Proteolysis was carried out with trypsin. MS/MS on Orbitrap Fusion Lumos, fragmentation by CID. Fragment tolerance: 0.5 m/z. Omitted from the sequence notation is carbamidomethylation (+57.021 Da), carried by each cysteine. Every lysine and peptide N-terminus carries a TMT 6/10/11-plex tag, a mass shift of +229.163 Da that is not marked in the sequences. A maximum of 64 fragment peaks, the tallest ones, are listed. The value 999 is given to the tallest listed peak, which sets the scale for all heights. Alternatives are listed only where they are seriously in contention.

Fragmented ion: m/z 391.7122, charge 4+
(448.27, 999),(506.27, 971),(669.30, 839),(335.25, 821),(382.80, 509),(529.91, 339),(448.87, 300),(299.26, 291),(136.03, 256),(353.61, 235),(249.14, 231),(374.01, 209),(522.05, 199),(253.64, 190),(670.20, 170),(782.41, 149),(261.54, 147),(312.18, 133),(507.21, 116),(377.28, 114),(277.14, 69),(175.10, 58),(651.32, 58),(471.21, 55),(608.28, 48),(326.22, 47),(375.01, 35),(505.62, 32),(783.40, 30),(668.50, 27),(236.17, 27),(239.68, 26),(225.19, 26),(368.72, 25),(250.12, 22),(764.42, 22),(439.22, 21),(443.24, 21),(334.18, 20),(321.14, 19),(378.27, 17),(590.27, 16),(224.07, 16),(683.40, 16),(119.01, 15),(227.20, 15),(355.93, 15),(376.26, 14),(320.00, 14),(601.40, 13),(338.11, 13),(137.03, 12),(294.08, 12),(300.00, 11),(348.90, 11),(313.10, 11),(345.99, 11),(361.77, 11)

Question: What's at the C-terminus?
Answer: Arginine (R)

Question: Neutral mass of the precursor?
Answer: Computed: 1562.820 Da. Method: (m/z − 1.00728) × 4.

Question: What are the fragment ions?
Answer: {"imm(Y)": 136.03, "y1+": 175.10, "y3++": 225.19, "y4++ or b2++": 253.64, "y6+++": 261.54, "y7+++": 299.26, "y2+": 312.18, "y5++": 335.25, "y8+++": 353.61, "b1+": 377.28, "b1+ 13C": 378.27, "y7++ or b5++": 448.27, "y4+ or b2+": 506.27, "y8++ or b6++": 529.91, "b3-H2O+": 651.32, "y5+ or b3+": 669.30, "b4-H2O+": 764.42, "y6+ or b4+": 782.41}

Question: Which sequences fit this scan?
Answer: FEYLLYGHHR (near certain)

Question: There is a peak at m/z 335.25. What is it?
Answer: Assignment for m/z 335.25: y5++, i.e. the last 5 residues (YGHHR), charge 2+.

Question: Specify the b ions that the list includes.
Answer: b1.